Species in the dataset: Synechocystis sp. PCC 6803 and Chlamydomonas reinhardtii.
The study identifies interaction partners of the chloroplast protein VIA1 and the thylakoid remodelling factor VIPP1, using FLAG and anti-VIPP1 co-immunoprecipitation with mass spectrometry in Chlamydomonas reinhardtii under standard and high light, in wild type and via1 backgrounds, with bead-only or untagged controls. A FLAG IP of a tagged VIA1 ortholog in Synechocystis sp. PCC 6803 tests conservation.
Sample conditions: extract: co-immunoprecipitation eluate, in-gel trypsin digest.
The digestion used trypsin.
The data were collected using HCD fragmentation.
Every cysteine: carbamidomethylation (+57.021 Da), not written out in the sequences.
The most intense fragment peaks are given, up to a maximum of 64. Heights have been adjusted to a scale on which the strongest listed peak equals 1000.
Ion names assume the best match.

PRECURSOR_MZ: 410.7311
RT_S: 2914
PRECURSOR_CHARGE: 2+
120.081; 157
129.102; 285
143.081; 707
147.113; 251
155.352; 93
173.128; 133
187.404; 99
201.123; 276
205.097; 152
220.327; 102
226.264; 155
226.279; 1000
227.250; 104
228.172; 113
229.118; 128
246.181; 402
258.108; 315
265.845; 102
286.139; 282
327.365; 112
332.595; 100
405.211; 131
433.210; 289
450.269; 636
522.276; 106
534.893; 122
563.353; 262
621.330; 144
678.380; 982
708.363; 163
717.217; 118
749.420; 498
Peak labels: y1 147.113 | y2 246.181 | y4 450.269 | y5 563.353 | y6 678.380 | y7 749.420 | b2 143.081 | b3 258.108 | y1-H2O 129.102 | y2-H2O 228.172 | int DI-CO 201.123 | int GF 205.097 | int DI 229.118 | int DIG 286.139 | int DIGF 433.210 | Imm-F 120.081
ID: AADIGFVK (confident, 99%)
Modified residues: none; Elemental formula: C38H61N9O11; Share of listed intensity explained: 67%; Source protein: Uncharacterized protein (CHLRE_08g358556v5, A8JIE5); Location: 47-54; Precursor neutral mass: 819.448 Da; Order not fixed by the main ion series: G5-F6